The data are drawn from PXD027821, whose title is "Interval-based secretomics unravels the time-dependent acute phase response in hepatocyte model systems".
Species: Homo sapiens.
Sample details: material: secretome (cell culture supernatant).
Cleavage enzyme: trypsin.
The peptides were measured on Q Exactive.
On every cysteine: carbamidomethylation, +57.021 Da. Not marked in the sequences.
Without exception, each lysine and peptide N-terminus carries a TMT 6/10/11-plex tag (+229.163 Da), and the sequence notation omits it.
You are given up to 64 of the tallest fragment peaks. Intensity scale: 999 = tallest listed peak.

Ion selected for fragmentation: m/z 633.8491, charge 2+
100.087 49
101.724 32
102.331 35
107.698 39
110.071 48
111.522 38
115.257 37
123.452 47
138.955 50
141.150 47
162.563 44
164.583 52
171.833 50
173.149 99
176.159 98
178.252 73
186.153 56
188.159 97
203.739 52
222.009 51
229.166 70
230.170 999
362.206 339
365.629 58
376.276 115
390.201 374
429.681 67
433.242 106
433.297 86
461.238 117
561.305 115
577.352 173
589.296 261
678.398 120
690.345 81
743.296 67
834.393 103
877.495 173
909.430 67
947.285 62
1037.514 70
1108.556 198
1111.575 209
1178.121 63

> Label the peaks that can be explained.
y1 +K at 376.28; y2 +G at 433.30; y4 +GS at 577.35; y5 +T at 678.40; y7 +AQ at 877.50; b1 +C at 390.20; b2 +A at 461.24; b3 +Q at 589.30; b4 +T at 690.35; b6 +GS at 834.39; a1 at 362.21; a2 at 433.24; a3 at 561.31; intact tag at 230.17

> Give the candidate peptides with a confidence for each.
CAQTGSGK, probability 99%

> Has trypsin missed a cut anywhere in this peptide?
Zero.

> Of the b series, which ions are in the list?
b1, b2, b3, b4 and b6.

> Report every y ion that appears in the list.
y1, y2, y4, y5 and y7.

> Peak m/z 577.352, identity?
m/z 577.352 is labelled y4, which refers to the last 4 residues (GSGK), charge 1+.